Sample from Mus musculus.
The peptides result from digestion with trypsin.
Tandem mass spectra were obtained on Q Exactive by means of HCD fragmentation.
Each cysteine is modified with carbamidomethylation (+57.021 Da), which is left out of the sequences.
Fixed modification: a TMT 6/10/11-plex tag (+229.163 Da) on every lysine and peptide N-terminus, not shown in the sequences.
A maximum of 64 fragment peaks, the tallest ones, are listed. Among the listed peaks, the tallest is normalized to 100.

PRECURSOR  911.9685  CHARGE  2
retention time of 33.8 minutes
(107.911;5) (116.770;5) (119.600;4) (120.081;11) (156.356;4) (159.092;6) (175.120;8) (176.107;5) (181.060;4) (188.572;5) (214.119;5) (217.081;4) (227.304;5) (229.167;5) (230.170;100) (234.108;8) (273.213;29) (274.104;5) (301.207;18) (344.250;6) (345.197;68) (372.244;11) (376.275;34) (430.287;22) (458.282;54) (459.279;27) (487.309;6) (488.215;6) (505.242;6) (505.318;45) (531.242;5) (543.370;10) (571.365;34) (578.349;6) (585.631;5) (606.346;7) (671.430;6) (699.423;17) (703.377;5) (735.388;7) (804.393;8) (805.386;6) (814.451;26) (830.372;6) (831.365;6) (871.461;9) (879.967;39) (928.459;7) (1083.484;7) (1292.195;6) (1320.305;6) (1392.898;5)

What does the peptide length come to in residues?
11 residues.

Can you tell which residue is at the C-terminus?
The residue is lysine (K).

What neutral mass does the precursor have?
M = (m/z − 1.00728) × 2 = 1821.922 Da.

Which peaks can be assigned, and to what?
376.28 [y1], 505.32 [y2], 505.24 [y6++], 345.20 [b1], 458.28 [b2], 571.37 [b3], 699.42 [b4], 814.45 [b5], 487.31 [y2-H2O], 703.38 [y4-CH4SO], 430.29 [a2], 543.37 [a3], 671.43 [a4], 879.97 [precursor-CH4SO++], 230.17 [cleaved tag]

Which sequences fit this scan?
DLIQDQNM(+15.99)DEK (99%)